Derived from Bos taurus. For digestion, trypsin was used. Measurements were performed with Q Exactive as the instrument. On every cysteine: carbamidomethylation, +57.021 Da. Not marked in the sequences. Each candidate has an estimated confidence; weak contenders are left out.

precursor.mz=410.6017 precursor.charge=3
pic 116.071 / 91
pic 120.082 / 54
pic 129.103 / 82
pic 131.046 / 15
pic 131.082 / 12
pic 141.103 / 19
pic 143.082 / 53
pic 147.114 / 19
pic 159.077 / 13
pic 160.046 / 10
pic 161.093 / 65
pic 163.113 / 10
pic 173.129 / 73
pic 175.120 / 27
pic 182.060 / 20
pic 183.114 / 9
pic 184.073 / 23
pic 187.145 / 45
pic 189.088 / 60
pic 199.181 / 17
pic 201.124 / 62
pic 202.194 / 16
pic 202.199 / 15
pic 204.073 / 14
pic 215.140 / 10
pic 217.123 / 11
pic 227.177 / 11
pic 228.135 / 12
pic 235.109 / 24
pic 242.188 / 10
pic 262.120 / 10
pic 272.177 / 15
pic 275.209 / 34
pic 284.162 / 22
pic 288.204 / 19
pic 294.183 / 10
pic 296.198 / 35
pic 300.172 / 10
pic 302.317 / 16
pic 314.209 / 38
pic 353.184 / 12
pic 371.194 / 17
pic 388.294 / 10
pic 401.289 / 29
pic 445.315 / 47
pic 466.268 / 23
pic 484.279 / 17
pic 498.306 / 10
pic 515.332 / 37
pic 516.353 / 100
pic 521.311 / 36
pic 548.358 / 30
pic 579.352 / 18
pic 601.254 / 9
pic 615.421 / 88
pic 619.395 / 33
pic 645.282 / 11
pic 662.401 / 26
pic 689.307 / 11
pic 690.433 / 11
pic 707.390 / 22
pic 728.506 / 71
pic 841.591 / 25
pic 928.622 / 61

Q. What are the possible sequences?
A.
  STISLLVAGLKK (very high, 99%)

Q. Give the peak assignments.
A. 147.114 = y_1, 275.209 = y_2, 388.294 = y_3, 445.315 = y_4, 516.353 = y_5, 615.421 = y_6, 728.506 = y_7, 841.591 = y_8, 928.622 = y_9, 189.088 = b_2, 129.103 = y_1-H2O, 284.162 = b_3-H2O, 371.194 = b_4-H2O, 484.279 = b_5-H2O, 161.093 = a_2, 228.135 = int(VAG), 296.198 = int(ISL-H2O), 314.209 = int(ISL)

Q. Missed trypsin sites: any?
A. Cleavage did not occur after K11; the total is 1.

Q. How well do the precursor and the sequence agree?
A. Error +6.3 ppm vs. calculated m/z 410.5991.

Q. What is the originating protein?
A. Cytoplasmic dynein 1 heavy chain 1 (DYNC1H1, E1BDX8), residues 798 to 809.